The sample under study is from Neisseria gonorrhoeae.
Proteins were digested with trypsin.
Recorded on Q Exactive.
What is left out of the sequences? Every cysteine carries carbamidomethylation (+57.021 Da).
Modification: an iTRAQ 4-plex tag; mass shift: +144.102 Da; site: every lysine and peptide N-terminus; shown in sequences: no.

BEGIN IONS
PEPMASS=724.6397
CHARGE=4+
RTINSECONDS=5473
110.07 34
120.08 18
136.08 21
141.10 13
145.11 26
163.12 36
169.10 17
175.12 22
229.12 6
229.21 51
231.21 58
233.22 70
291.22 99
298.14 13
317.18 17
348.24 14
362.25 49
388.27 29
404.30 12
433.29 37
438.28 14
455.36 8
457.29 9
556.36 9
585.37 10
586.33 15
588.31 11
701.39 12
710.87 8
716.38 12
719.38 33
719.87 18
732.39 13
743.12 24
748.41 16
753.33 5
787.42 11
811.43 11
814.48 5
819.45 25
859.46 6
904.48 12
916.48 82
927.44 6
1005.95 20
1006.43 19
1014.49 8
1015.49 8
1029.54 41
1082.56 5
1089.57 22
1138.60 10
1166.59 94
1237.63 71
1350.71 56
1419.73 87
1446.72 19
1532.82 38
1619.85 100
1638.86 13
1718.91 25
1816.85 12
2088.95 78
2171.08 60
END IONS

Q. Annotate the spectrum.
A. {"110.07": "Imm-H", "141.10": "internal PA-CO", "145.11": "whole tag", "169.10": "internal PA", "291.22": "y1", "298.14": "internal PAE", "362.25": "y2", "433.29": "y3", "457.29": "b3", "586.33": "b4", "710.87": "b12-NH3 2+", "719.38": "b12 2+", "748.41": "y5", "787.42": "b6", "819.45": "y6", "904.48": "b16 2+", "1029.54": "b8", "1138.60": "a9", "1166.59": "b9", "1237.63": "b10", "1350.71": "b11", "1419.73": "b12-H2O", "1532.82": "b13-H2O", "1619.85": "b14-H2O", "1718.91": "b15-H2O"}

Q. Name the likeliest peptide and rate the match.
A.
* AQLESNELHALSISVAATPAEWAAK [99%]